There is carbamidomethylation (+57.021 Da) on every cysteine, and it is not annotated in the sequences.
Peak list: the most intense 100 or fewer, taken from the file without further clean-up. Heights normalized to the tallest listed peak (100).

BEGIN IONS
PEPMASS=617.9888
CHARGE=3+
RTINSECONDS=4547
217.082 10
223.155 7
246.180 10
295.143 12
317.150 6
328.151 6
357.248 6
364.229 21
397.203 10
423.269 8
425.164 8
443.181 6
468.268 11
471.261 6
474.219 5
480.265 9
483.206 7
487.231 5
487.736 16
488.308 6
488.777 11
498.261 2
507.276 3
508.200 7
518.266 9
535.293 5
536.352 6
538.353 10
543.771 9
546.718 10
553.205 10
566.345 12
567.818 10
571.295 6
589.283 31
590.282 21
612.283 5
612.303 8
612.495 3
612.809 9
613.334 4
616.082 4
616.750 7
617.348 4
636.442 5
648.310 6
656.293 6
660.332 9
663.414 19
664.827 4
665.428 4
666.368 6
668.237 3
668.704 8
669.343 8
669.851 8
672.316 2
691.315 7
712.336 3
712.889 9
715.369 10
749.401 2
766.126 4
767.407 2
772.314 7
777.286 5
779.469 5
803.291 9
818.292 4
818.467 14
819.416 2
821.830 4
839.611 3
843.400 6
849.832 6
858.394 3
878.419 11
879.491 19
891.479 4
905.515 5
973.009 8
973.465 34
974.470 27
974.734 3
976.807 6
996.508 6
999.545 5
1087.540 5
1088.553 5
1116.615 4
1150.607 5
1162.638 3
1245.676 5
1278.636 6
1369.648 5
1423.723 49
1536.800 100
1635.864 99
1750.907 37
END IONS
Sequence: TDVLSLHLPWTPETDK, probability 99%
Formula: C84H130N20O27 | Calculated mass: 1850.9414 Da | Mass error: +1.7 ppm | Explained intensity: 50% | Bonds covered: 10 of 15 | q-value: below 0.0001 | From protein: D-3-phosphoglycerate dehydrogenase (SAMN05444388_10830, A0A1M5R7Q5) | Location: 193-208 | Precursor neutral mass: 1850.945 Da
Peak annotations:
- b2+, 217.082
- y5++, 295.143
- internal-TPE, 328.151
- y4-H2O+, 474.219
- y8++, 487.231
- b9++, 488.777
- b5-H2O+, 498.261
- y9++, 543.771
- y5+, 589.283
- y5+ isotope, 590.282
- y10++, 612.303
- y10++ isotope, 612.809
- y11-NH3++, 660.332
- y6-H2O+, 672.316
- y7-H2O+, 858.394
- b8+, 879.491
- y8+, 973.465
- y8+ isotope, 974.470
- b10+, 1162.638
- b11-H2O+, 1245.676
- y12+, 1423.723
- y13+, 1536.800
- y14+, 1635.864
- y15+, 1750.907

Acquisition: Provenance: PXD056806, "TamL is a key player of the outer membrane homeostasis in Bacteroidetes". This sample is of Flavobacterium johnsoniae origin. Experimental condition: medium: CYE medium. Digestion of the proteins employed trypsin. Note that the instrument was timsTOF Pro.